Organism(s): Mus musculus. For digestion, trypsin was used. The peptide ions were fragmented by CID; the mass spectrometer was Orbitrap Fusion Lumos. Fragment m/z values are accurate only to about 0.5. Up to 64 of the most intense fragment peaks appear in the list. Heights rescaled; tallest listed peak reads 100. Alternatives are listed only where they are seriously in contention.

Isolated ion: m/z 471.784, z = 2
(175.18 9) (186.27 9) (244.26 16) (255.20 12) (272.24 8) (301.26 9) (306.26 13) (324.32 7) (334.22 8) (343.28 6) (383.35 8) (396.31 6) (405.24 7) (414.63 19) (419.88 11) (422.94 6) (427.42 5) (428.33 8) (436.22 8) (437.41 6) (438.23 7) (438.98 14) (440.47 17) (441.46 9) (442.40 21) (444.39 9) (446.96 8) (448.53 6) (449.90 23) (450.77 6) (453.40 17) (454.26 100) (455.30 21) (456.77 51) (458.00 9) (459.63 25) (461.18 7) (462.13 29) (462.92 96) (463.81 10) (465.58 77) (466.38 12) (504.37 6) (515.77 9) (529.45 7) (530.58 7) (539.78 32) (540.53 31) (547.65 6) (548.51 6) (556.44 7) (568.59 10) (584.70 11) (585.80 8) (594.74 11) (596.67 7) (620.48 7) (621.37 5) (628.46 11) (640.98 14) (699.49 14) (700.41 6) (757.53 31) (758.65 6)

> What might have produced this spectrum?
GKEVSVVPK - 0.99

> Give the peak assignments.
b2 at 186.27, y2 at 244.26, y3 at 343.28, b4-H2O at 396.31, y4 at 442.40, precursor-H2O(2+) at 462.92, y5 at 529.45, y6 at 628.46, b7 at 699.49, b7 iso1 at 700.41, y7 at 757.53, y7 iso1 at 758.65

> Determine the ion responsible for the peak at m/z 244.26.
The signal at m/z 244.26 is annotated y2: the last 2 residues (PK), charge 1+.

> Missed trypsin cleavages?
1 missed, following K2.